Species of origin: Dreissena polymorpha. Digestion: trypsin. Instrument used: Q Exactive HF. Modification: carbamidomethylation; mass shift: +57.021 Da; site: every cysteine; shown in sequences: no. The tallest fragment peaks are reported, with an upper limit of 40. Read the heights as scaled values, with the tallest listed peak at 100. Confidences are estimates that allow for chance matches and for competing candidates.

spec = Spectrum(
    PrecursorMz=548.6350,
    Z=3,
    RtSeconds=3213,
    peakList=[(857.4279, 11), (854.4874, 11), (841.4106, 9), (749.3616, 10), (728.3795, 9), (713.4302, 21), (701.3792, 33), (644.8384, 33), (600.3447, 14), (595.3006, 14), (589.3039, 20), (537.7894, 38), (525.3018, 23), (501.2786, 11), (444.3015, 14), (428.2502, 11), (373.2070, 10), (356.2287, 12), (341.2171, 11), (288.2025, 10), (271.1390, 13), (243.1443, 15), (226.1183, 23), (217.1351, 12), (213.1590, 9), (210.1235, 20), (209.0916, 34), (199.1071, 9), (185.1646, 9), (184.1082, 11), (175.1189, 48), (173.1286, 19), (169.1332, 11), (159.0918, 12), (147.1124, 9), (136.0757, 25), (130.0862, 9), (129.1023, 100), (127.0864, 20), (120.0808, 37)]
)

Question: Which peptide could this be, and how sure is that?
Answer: NKIVDSIEWDRLR
Assignment confidence: 0.99
Close rivals: none

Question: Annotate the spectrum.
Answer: immonium W (159.0918) | y1 (175.1189) | b2-NH3 (226.1183) | b2 (243.1443) | y2 (288.2025) | b3 (356.2287) | y5^2 (373.2070) | y3 (444.3015) | y8^2 (537.7894) | y9^2 (595.3006) | y10^2 (644.8384) | y11^2 (701.3792) | y5-NH3 (728.3795) | y6-NH3 (857.4279)